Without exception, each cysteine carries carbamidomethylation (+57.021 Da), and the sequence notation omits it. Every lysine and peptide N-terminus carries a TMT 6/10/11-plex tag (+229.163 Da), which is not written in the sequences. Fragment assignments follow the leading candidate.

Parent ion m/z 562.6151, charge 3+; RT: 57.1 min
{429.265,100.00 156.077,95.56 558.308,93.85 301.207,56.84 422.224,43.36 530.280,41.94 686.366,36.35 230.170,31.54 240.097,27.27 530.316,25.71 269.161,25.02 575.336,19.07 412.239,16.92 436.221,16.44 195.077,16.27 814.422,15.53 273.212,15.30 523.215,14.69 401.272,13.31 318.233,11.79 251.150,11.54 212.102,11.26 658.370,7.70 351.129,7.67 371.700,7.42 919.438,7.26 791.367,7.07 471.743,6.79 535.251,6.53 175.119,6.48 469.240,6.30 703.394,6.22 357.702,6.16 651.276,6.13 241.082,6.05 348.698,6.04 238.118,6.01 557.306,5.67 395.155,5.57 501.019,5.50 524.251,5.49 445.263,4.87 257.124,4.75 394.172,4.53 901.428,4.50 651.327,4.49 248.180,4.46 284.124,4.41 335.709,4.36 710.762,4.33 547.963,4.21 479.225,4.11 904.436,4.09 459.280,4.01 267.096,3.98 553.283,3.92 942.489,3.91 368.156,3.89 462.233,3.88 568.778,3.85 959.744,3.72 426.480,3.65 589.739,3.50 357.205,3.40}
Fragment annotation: 156.077 y1; 230.170 tag ion; 251.150 y2-H2O; 257.124 internal-QQ; 269.161 y2; 273.212 a1; 301.207 b1; 401.272 a2; 412.239 b2-NH3; 429.265 b2; 469.240 y4; 530.316 a3; 558.308 b3; 658.370 a4; 686.366 b4; 814.422 b5; 942.489 b6
Sequences that fit: {"AQEQQQQM[Oxidation]AELH": "90%"}
Mods: oxidation on M8
Precursor error: +11.4 ppm
Cleavages seen: 9 of 11
From protein: Ribosome-binding protein 1 (RRBP1, Q9P2E9)
Residues: 908-919
Residues the ladder does not order: Q7-M8, A9-E10

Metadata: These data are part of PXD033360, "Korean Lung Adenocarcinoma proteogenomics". Taxon: Homo sapiens. Proteogenomic study of lung adenocarcinoma in never-smokers lacking EGFR and ALK alterations, integrating genome, transcriptome and TMT-based proteome and phosphoproteome of tumors and adjacent normal tissue. Tumors were classified into proliferation, immune, angiogenesis and metabolism subgroups with distinct outcomes. Each run is one high-pH fraction of a TMT 10-plex set mixing several patients' samples. Sample details: material: lung tissue; clinical group: never-smoker lung adenocarcinoma without EGFR or ALK alteration; extract: tryptic peptides, high-pH reversed-phase fraction, global proteome; fraction: 5. Protein cleavage by trypsin. Instrument: Q Exactive, HCD.